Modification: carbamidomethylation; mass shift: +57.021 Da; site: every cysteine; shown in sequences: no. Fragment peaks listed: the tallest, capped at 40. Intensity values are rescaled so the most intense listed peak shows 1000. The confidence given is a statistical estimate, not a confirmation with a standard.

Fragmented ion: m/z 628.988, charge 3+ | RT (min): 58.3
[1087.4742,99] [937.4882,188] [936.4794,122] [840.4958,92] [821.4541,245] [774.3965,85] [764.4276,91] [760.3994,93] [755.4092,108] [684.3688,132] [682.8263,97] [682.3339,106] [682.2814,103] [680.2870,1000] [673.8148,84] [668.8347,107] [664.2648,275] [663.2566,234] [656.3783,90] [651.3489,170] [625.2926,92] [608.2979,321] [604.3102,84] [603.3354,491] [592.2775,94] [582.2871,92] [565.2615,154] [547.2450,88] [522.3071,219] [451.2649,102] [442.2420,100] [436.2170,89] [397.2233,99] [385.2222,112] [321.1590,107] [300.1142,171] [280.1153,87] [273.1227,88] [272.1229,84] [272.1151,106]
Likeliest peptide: RCFTDIRDGIEALYR
Certainty: firm, 99%
Formula: C81H129N25O25S
Calculated mass: 1883.9312 Da
Share of listed intensity explained: 60%
Cleavages seen: 9 of 14
Neutral mass: 1883.942 Da
Residues whose order the peaks leave open: R1-T4, I6-R7, Y14-R15
Identified fragments:
  680.2870 b5
  603.3354 y10(2+)
  821.4541 y7
  663.2566 b5-NH3
  522.3071 y4
  300.1142 b2-NH3
  651.3489 y5
  565.2615 b4
  936.4794 y8
  385.2222 internal DIR
  321.1590 y2-NH3
  682.3339 b11(2+)
  451.2649 y3
  442.2420 internal IRDG
  764.4276 y6
  436.2170 a3
  547.2450 b4-H2O
  774.3965 b13(2+)
  673.8148 b11-NH3(2+)

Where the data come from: Protein cleavage by trypsin.